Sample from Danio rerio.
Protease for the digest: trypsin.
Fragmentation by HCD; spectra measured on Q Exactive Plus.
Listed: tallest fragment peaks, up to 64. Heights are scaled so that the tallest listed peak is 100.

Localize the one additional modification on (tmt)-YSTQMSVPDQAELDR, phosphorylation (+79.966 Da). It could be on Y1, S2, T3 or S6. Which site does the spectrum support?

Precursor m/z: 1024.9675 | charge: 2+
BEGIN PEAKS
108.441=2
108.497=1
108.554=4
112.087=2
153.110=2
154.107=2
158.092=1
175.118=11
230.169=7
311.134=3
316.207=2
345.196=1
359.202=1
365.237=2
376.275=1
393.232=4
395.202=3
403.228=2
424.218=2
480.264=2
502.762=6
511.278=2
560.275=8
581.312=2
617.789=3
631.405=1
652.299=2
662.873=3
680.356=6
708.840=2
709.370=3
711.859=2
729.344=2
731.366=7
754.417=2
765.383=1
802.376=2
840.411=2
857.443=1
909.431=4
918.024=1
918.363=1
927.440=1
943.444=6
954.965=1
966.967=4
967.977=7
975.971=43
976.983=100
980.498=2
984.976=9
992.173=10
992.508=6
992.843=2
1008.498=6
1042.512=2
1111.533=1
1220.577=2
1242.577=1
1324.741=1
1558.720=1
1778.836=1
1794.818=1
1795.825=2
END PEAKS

The site is S6, that is, (tmt)-YSTQMS(ph)VPDQAELDR. It is S6, and not T3, that fits b(3) at 581.312, b(4) at 709.370 and b(5) at 840.411. The fragment evidence, b(2) at 480.264, b(4) at 709.370 and b(5) at 840.411, agrees with S6 but not with S2. S6 fits b(1) at 393.232, b(2) at 480.264 and b(4) at 709.370; the alternative, Y1, fails to.

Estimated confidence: 99%
Assignments: R-NH3 immonium (112.09), y(1)-NH3 (158.09), y(1) (175.12), intact tag (230.17), a(1) (365.24), b(1) (393.23), y(3) (403.23), b(2) (480.26), b(3) (581.31), b(4) (709.37), y(6) (731.37), b(5) (840.41), b(6)-H3PO4 (909.43), y(8) (943.44), p-H3PO4(2+) (975.97), b(7)-H3PO4 (1008.50), y(9) (1042.51), y(10)-H3PO4 (1111.53), b(9)-H3PO4 (1220.58), y(11)-H3PO4 (1242.58), y(14)-H3PO4 (1558.72)